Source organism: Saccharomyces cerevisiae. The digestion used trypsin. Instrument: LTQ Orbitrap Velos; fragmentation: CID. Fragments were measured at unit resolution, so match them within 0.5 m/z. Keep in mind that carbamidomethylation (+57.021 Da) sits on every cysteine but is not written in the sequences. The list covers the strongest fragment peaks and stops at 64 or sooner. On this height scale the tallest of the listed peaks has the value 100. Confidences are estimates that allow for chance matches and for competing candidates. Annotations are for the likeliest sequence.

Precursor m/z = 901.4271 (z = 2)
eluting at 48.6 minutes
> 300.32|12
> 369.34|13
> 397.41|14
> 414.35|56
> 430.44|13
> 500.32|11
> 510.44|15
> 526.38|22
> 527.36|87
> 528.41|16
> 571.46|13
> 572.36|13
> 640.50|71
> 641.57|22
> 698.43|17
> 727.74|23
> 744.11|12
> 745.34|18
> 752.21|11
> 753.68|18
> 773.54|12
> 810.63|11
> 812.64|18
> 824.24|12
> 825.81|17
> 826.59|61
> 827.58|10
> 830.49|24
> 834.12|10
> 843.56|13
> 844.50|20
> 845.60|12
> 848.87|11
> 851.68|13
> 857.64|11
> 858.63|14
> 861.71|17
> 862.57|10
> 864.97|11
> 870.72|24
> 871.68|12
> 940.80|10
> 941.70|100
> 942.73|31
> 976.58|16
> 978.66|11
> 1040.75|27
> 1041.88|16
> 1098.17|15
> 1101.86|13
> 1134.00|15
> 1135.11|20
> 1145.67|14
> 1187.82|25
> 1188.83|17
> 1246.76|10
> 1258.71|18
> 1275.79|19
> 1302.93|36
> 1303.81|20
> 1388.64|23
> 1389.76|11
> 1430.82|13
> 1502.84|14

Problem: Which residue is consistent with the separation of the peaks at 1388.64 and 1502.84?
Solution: gap=114.20; residue=asparagine (N); residue mass=114.04

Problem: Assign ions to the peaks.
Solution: 300.32: y2 +FK(+6.02), 414.35: y3 +N, 527.36: y4 +I, 640.50: y5 +I, 826.59: y6 +W, 941.70: y7 +D, 1040.75: y8 +V, 1187.82: y9 +M(+15.99), 1302.93: y10 +D, 1430.82: y11 +Q, 773.54: y12²⁺ +D, 500.32: b5, 976.58: b9, 1275.79: b11 +WI, 1388.64: b12 +I, 1502.84: b13 +N, 397.41: y3-NH3, 510.44: y4-NH3, 745.34: b7-NH3, 843.56: b8-H2O, 844.50: b8-NH3, 1258.71: b11-NH3, 528.41: y4 M+1, 641.57: y5 M+1, 827.58: y6 M+1, 845.60: b8-NH3 M+1, 942.73: y7 M+1, 1041.88: y8 M+1, 1188.83: y9 M+1, 1303.81: y10 M+1, 1389.76: b12 M+1

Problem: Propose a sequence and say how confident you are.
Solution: AANDQDM(+15.99)VDWIINFK(+6.02)
Probability: 99%

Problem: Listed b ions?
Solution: b5, b9, b11, b12 and b13.

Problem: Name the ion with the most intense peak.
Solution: mz=941.70; ion=y7; description=the last 7 residues (DWIINFK), charge 1+

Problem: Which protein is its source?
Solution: Pleckstrin homology domain protein OPY1 (OPY1, P38271), residues 300 to 314.

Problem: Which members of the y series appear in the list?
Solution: y2, y3, y4, y5, y6, y7, y8, y9, y10, y11 and y12.